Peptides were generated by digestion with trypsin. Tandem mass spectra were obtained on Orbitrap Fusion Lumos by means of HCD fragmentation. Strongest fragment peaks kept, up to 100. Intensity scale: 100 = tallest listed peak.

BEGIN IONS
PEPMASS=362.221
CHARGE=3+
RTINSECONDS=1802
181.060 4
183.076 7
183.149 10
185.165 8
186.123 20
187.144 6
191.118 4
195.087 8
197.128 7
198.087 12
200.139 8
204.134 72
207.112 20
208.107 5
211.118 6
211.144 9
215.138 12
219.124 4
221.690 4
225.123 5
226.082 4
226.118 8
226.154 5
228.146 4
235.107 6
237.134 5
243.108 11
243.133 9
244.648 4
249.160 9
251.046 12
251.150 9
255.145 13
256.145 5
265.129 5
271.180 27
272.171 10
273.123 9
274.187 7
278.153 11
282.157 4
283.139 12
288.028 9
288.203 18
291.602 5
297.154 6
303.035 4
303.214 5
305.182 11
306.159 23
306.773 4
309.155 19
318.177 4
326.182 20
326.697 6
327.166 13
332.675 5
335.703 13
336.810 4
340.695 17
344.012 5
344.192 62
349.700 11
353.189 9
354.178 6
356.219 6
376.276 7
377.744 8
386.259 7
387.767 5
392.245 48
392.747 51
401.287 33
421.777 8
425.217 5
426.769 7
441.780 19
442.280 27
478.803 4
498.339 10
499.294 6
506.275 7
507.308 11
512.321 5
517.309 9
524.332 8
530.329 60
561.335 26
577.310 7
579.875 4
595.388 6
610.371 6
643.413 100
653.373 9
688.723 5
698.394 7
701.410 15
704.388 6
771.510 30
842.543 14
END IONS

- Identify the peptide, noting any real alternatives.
  AGNAKLELLR (confidence 0.99)

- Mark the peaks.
  288.203: y2
401.287: y3
530.329: y4
643.413: y5
771.510: y6
386.259: y6(2+)
842.543: y7
421.777: y7(2+)
478.803: y8(2+)
507.308: y9(2+)
243.108: b3
512.321: y4-18
377.744: y6-17(2+)
226.082: b3-17
425.217: b5-17
356.219: parent-18(3+)

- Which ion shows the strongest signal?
  The peak at m/z 643.413 is the ion y5, which here means the last 5 residues (LELLR), charge 1+.

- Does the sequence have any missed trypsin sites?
  Total missed: 1 (after K5).

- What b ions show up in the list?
  b3.

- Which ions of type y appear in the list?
  y2, y3, y4, y5, y6, y7, y8 and y9.